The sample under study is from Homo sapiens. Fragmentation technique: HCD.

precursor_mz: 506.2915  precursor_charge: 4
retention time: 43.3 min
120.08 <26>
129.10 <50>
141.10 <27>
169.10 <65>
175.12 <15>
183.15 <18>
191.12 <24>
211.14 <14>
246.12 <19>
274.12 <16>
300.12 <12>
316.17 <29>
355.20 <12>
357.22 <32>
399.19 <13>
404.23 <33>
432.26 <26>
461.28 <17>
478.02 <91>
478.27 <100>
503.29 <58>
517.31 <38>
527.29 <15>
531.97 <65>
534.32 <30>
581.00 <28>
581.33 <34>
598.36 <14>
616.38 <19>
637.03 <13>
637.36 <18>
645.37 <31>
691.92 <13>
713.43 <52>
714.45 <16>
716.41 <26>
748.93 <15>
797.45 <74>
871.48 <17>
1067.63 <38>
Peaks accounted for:
- y1, 175.12
- y4, 432.26
- y5, 503.29
- y6, 616.38
- y7, 713.43
- y7++, 357.22
- y10, 1067.63
- y10++, 534.32
- y11++, 598.36
- y13+++, 461.28
- y14++, 748.93
- y15++, 797.45
- y15+++, 531.97
- y16+++, 581.00
- y18+++, 637.03
- y18++++, 478.02
- b2, 211.14
- b9++, 478.27
- a2, 183.15
- int(PA-CO), 141.10
- int(PA), 169.10
- int(PDS), 300.12
- int(PAF), 316.17
- int(KPE), 355.20
- int(PDSV), 399.19
- int(PDSVK), 527.29
- imm. F, 120.08
- y16+++ iso1, 581.33
- y18+++ iso1, 637.36
Candidate: IPAFPDSVKPEKPLAASVR
Reliability: 0.99
Could also be: none
PTMs: none
Calculated monoisotopic mass: 2021.1310 Da
Precursor mass error: +2.9 ppm
Backbone bonds with an ion: 13 of 18
Organism: Homo sapiens